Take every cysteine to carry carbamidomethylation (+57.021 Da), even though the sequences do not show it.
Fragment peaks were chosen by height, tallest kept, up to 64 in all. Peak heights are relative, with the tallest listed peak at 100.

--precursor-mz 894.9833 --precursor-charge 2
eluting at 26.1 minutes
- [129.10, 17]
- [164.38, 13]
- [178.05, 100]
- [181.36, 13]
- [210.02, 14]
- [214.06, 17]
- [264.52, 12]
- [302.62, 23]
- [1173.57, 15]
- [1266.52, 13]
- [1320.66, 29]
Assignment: LLNKFADEDRIQQAK
Chance of being right: 60%
Alternatives: other (40%)
Precursor neutral mass: 1787.952 Da
Ions assigned:
y10	1173.57
y11	1320.66
y1-H2O	129.10

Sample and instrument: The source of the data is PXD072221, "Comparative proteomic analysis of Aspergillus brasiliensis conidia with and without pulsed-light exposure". Source species: Aspergillus brasiliensis CBS 101740. Shotgun proteomics compared Aspergillus brasiliensis conidia exposed to a high-fluence pulsed-light treatment (xenon lamp) with untreated conidia, to assess molecular alterations such as oxidative damage. Four biological replicates per condition, label-free. Sample details: strain: CBS 101740; material: conidia; treatment: pulsed light; dose: 1.24 J/cm2. Peptides were produced with trypsin as the protease. For these measurements the instrument was Q Exactive HF.